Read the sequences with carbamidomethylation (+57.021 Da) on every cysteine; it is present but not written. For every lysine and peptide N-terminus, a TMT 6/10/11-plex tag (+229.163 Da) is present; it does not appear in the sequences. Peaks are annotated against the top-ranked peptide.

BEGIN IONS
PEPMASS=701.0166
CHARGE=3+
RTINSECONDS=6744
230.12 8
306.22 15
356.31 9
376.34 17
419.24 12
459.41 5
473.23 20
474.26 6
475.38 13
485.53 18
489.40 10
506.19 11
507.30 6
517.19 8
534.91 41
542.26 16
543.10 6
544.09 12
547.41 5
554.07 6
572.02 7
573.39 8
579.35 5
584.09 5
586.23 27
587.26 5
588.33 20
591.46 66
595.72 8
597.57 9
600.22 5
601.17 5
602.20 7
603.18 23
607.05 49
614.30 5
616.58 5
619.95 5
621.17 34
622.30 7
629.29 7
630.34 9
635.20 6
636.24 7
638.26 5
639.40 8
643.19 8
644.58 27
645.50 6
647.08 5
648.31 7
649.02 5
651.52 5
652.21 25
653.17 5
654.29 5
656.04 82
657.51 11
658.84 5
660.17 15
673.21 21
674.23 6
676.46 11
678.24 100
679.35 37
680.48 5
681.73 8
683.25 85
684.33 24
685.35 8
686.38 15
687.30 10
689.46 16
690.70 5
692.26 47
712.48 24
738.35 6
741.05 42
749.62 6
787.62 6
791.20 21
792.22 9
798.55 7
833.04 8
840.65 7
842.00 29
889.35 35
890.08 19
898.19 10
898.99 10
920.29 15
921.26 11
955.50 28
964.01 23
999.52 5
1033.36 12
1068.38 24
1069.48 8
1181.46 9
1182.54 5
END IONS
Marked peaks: 419.24 -> y3; 506.19 -> y4; 621.17 -> y5; 678.24 -> y6; 791.20 -> y7; 920.29 -> y8; 1033.36 -> y9; 517.19 -> y9^2+; 638.26 -> y11^2+; 681.73 -> y12^2+; 652.21 -> b4; 1068.38 -> b8; 534.91 -> b8^2+; 1181.46 -> b9; 591.46 -> b9^2+; 656.04 -> b10^2+; 712.48 -> b11^2+; 741.05 -> b12^2+; 842.00 -> b14^2+; 964.01 -> b16^2+; 603.18 -> y5-H2O; 660.17 -> y6-H2O; 542.26 -> b9-H3PO4^2+; 607.05 -> b10-H3PO4^2+; 692.26 -> b12-H3PO4^2+; 889.35 -> b15-H2O^2+; 622.30 -> y5 isotope; 653.17 -> b4 isotope; 679.35 -> y6 isotope; 792.22 -> y7 isotope; 921.26 -> y8 isotope; 1069.48 -> b8 isotope; 1182.54 -> b9 isotope
Best hit: AALS[Phospho]SSELLELGDSLMR (0.40); AALSS[Phospho]SELLELGDSLMR (0.40); AALSSS[Phospho]ELLELGDSLMR (0.15)
Positional isomers that this scan does not fully resolve.
From protein: Ankyrin repeat and IBR domain-containing protein 1 (ANKIB1, Q9P2G1) | Position in protein: 908-924 | Measured neutral mass: 2100.028 Da

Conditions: Organism: Homo sapiens. Sample details: strain: HEK293T; material: cells; extract: phosphopeptide enrichment (Fe-NTA); fraction: 6. Peptides were generated by digestion with trypsin. Spectra were recorded on Orbitrap Fusion Lumos using CID fragmentation. Expect fragment mass errors of up to 0.5 m/z.